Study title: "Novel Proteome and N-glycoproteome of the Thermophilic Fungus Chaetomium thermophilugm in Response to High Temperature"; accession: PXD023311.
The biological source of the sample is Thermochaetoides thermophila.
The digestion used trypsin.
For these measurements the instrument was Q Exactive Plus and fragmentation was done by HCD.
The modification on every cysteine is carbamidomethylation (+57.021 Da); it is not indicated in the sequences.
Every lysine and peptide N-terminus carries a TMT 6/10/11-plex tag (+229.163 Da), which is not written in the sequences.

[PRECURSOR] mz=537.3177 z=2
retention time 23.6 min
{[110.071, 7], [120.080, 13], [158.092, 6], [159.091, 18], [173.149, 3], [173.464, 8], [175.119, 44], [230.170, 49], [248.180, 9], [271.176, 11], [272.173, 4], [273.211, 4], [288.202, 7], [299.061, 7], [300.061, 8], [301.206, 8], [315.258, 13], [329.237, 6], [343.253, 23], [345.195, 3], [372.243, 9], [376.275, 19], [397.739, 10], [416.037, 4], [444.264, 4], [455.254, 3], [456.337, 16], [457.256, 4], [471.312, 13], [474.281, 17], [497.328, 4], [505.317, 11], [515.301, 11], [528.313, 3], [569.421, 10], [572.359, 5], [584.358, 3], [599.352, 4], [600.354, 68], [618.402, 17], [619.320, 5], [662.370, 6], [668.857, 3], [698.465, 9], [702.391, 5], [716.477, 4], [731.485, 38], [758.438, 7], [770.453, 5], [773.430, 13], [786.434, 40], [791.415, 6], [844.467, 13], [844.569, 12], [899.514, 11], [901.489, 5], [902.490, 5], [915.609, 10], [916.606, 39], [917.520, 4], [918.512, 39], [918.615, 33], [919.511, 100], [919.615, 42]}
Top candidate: AAVEWLR, probability 99%
PTMs: only the fixed ones; Molecular formula: C47[13C]4H81N12[15N]O12; Monoisotopic mass: 1072.6232 Da; Precursor error: -2.2 ppm; Bond coverage: 6 of 6; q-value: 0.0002; From protein: Carboxylic ester hydrolase (CTHT_0021930, G0S3Z0); Protein's organism: Chaetomium thermophilum; Order not shown by the fragments: none
Ions assigned:
158.092 → y1-NH3+
159.091 → imm. W
175.119 → y1+
230.170 → intact tag
271.176 → y2-NH3+
273.211 → a1+
288.202 → y2+
301.206 → b1+
372.243 → b2+
457.256 → y3-NH3+
471.312 → b3+
474.281 → y3+
528.313 → parent-H2O++
572.359 → a4+
600.354 → b4+
702.391 → y5+
758.438 → a5+
773.430 → y6+
786.434 → b5+
899.514 → b6+